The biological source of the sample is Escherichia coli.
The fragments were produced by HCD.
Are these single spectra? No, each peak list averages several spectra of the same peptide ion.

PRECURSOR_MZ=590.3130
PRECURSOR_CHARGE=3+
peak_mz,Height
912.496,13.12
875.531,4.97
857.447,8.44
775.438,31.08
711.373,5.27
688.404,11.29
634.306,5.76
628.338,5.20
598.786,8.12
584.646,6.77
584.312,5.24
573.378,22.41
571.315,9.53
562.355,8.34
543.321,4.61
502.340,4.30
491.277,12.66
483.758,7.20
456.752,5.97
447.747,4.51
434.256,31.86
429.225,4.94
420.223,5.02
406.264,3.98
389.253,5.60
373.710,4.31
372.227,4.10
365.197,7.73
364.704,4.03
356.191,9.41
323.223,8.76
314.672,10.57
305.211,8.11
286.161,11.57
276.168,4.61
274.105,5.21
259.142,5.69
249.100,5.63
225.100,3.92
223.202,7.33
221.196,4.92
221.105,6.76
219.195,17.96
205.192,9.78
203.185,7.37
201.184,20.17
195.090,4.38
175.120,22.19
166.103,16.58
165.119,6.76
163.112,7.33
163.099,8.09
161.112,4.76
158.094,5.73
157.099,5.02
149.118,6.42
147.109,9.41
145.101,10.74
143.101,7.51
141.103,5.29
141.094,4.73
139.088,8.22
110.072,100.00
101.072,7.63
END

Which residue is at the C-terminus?
R, arginine.

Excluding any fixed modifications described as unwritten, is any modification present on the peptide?
Yes (an iTRAQ 8-plex tag on the N-terminus).

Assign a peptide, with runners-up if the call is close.
(itraq8)-EHGTQHSDAILTR 0.99

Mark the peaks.
Q immonium 101.072
H immonium 110.072
y1-NH3 158.094
y1 175.120
internal-HG 195.090
internal-HS 225.100
y2-NH3 259.142
internal-SDA 274.105
y2 276.168
b2^2+ 286.161
intact tag 305.211
b3^2+ 314.672
b4-H2O^2+ 356.191
b4^2+ 365.197
y3-NH3 372.227
y3 389.253
a1 406.264
b5-H2O^2+ 420.223
b5^2+ 429.225
b1 434.256
y8-H2O^2+ 447.747
y8^2+ 456.752
y4 502.340
a2 543.321
b2 571.315
y5 573.378
precursor-H2O^3+ 584.312
precursor-NH3^3+ 584.646
b8^2+ 598.786
b3 628.338
b9^2+ 634.306
y6 688.404
b4-H2O 711.373
y7 775.438
b5 857.447
y8 912.496

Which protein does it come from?
Gamma-glutamyl phosphate reductase (proA, P07004), residues 335 to 347.

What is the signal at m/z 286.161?
Peak m/z 286.161 -> b2^2+: the first 2 residues (EH), charge 2+.